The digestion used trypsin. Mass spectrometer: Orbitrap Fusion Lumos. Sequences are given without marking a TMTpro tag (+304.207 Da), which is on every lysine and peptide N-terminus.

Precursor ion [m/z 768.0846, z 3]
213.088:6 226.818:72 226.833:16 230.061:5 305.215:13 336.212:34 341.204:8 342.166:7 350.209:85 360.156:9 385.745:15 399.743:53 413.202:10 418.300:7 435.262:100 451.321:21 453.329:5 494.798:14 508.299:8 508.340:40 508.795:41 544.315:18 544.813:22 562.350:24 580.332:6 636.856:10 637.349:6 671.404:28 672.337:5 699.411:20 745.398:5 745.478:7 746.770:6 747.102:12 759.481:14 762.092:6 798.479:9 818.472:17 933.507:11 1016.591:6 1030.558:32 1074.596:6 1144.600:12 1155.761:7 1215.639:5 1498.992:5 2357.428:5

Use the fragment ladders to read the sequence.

Since the precursor at m/z 768.0846 has charge 3+, its neutral mass is 2301.232 Da.

Reading from the C-terminal end, the y series starts at water plus a proton (19.018):
y1 451.321: +432.303 = K(+304.21)
y2 508.340: +57.019 = G
y3 671.404: +163.064 = Y
y4 818.472: +147.068 = F
y5 933.507: +115.035 = maybe D
y6 1030.558: +97.051 = P
y7 1144.600: +114.042 = N
y8 1215.639: +71.039 = A
Delta (MH+ - last y): 1086.60 = a gap, not read here

b series read N-terminus first; origin at a proton (1.007):
b1 418.300: +417.293 = L/I with the terminal +304.21
b3 562.350: +144.050 = a gap consistent with G + S
b4 699.411: +137.061 = H
b5 798.479: +99.068 = V
b7 1016.591: +218.112 = a gap consistent with A + F

Joining the ladders at b 1016.591 and y 1215.639: 71.02 = A

Reading, N- to C-terminus: L<144.050>HV<218.112>AANP<115.035>FYGK (unresolved stretches are given as masses). I and L are not distinguished.

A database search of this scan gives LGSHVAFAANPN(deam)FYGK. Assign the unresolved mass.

144.050: GS, 144.053 by calculation
218.112: AF, 218.106 by calculation
115.035: N(deam), 115.027 by calculation
Whole peptide: calculated 2301.240 Da, measured 2301.232.

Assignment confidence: firm
Peak assignments:
int. PN(deam)	213.088
intact tag	305.215
y3^2+	336.212
b4-18^2+	341.204
b4^2+	350.209
int. PN(deam)F	360.156
b5^2+	399.743
b1	418.300
b6^2+	435.262
y1	451.321
y2	508.340
b7^2+	508.795
b8^2+	544.315
b8^2+ iso1	544.813
b3	562.350
b10^2+	636.856
y3	671.404
b4	699.411
prec-18^3+	762.092
b5	798.479
y4	818.472
y5	933.507
b7	1016.591
y6	1030.558
y7	1144.600
y8	1215.639